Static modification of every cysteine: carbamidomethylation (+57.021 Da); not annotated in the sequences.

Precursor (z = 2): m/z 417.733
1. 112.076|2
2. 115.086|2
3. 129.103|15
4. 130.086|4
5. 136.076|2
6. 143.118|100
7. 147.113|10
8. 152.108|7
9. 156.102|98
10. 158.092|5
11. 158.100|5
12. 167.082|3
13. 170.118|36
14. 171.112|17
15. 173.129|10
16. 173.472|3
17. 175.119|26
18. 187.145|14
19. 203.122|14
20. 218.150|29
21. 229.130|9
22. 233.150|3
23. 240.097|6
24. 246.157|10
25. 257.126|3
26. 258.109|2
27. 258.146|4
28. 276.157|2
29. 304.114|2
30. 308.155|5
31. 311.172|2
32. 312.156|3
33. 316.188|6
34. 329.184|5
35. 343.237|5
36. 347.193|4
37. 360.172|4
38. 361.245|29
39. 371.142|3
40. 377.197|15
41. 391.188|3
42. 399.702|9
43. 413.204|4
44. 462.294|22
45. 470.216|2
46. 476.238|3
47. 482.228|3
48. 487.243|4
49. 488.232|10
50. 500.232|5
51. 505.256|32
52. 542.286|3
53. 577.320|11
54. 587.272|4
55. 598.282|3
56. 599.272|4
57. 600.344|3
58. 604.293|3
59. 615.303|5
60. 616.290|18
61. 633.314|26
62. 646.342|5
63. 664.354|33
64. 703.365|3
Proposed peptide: AVSDTK[+86.0368]K
Match confidence: 90%
Modifications: hydroxyisobutyrylation on K6
Elemental formula: C35H63N9O14
Monoisotopic mass: 833.4494 Da
Cleavages seen: 5 of 6
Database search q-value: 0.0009
Measured neutral mass: 833.451 Da
Order not fixed by the main ion series: A1-V2
Labelled peaks: 143.118 (a2), 664.354 (y5), 361.245 (y2), 462.294 (y3), 171.112 (b2), 129.103 (y1-H2O), 577.320 (y4), 147.113 (y1), 343.237 (y2-H2O), 646.342 (y5-H2O), 258.146 (b3), 130.086 (y1-NH3), 304.114 (internal-SDT)

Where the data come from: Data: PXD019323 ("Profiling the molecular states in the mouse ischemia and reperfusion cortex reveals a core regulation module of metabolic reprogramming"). Sample from Mus musculus. Proteolysis was carried out with trypsin. Fragmentation: HCD; instrument: Q Exactive Plus.